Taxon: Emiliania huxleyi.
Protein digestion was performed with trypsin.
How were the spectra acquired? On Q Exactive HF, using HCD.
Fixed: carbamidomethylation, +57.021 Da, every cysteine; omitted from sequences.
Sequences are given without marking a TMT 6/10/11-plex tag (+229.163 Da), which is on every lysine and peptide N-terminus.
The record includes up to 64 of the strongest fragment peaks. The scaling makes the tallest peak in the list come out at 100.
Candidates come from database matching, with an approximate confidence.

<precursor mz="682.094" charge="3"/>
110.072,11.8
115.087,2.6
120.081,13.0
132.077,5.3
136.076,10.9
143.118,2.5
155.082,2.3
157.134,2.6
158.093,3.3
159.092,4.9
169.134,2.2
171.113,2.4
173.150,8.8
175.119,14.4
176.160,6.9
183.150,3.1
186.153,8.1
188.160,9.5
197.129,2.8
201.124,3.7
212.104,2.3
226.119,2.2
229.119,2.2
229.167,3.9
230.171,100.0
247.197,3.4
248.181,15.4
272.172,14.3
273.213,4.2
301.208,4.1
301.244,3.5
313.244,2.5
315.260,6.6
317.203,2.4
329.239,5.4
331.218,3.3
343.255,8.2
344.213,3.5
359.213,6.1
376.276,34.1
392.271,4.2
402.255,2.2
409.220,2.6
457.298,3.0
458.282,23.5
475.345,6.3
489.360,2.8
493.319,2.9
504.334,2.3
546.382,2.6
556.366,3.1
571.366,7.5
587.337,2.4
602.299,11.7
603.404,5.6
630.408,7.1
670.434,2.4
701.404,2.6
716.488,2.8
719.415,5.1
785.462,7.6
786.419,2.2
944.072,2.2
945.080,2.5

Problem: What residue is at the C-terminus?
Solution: Lysine, symbol K.

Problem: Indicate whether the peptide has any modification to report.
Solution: No, none.

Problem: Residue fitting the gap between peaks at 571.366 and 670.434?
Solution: Peak-to-peak difference 99.068; matches valine (V), residue mass 99.068.

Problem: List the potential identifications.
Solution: LDLVDKGELGAVK
Est. probability: 99%

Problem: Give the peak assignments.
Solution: 376.276: y1; 475.345: y2; 546.382: y3; 603.404: y4; 716.488: y5; 630.408: y8++; 343.255: b1; 458.282: b2; 571.366: b3; 670.434: b4; 785.462: b5; 315.260: a1; 230.171: intact tag

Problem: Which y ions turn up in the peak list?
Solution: y1, y2, y3, y4, y5 and y8.

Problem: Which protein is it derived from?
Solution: CobW/HypB/UreG nucleotide-binding domain-containing protein (EHUX00137_LOCUS23514, A0A7S3SMN6), residues 282 to 294; number of other genes with the same peptide: 3.

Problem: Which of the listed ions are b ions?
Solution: b1, b2, b3, b4 and b5.